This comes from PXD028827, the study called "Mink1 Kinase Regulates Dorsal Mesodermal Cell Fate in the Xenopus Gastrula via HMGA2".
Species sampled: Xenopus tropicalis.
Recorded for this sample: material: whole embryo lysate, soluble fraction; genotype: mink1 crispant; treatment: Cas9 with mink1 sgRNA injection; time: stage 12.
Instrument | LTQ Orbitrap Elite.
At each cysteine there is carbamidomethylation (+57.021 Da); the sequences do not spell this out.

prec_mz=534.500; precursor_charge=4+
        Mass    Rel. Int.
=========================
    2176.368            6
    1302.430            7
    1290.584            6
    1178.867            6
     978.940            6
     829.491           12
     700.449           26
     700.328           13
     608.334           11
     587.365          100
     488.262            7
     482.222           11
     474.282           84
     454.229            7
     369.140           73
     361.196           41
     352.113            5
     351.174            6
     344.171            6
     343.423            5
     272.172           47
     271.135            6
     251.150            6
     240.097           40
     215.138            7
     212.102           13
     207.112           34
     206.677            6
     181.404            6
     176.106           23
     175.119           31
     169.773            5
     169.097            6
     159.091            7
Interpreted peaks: no assignments
Suggested sequence: unknown
Measured neutral mass: 2133.971 Da